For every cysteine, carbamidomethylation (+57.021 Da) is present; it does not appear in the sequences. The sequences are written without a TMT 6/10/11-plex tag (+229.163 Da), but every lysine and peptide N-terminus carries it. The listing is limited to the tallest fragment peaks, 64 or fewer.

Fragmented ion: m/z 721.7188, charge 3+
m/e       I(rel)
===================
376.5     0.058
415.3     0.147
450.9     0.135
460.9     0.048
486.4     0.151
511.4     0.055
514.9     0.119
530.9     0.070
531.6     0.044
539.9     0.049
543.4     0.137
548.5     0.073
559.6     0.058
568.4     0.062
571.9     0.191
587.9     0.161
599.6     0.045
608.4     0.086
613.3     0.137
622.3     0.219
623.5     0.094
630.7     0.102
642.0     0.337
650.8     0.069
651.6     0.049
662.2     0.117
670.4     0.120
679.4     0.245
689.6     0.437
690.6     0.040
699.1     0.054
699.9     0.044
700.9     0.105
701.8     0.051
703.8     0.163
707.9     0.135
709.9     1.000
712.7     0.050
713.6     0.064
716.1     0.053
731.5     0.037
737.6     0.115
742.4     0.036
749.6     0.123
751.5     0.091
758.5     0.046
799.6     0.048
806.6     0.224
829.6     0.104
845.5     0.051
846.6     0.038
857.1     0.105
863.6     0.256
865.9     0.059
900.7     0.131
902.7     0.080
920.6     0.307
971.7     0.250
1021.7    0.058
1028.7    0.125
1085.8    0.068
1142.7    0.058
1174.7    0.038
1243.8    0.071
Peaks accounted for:
376.5 → y1 +K
548.5 → y3 +N(+0.98)G
749.6 → y5 +SN
806.6 → y6 +G
863.6 → y7 +G
920.6 → y8 +G
460.9 → y8²⁺
1021.7 → y9 +T
511.4 → y9²⁺
539.9 → y10²⁺ +G
568.4 → y11²⁺ +G
703.8 → y15²⁺
630.7 → b4
829.6 → b6 +QA
900.7 → b7 +A
971.7 → b8 +A
1028.7 → b9 +G
1085.8 → b10 +G
543.4 → b10²⁺
1142.7 → b11 +G
571.9 → b11²⁺
1243.8 → b12 +T
622.3 → b12²⁺
679.4 → b14²⁺ +GG
707.9 → b15²⁺ +G
751.5 → b16²⁺ +S
731.5 → y5-H2O
1174.7 → y12-H2O
587.9 → y12-H2O²⁺
642.0 → b13-H2O²⁺
699.1 → b15-H2O²⁺
799.6 → b17-H2O²⁺
857.1 → b18-H2O²⁺
716.1 → precursor-H2O³⁺
Top candidate: TSIVQAAAGGGTGGGSNN(+0.98)GK, 95%
Modifications: deamidation on N18
Elemental formula: C83[13C]8H153N25[15N]2O33
Calculated mass: 2162.1333 Da
Precursor error: +0.6 ppm
Bond coverage: 15 of 19
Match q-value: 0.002
Source protein: PDZ and LIM domain protein 7 (Pdlim7, Q3TJD7)
Organism: Mus musculus
Precursor neutral mass: 2162.135 Da
Order not shown by the fragments: T1-V4, N18-G19

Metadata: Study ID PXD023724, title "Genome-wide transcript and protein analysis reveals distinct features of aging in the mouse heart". The sample comes from Mus musculus. Recorded for this sample: strain: Diversity Outbred; material: heart; mixed in run: 10 mice of ages 6, 12 and 18 months, both sexes. Cleavage enzyme: trypsin. Mass spectrometer: Orbitrap Fusion. Fragmentation method: CID. The fragment scans are low resolution (about ±0.5 m/z).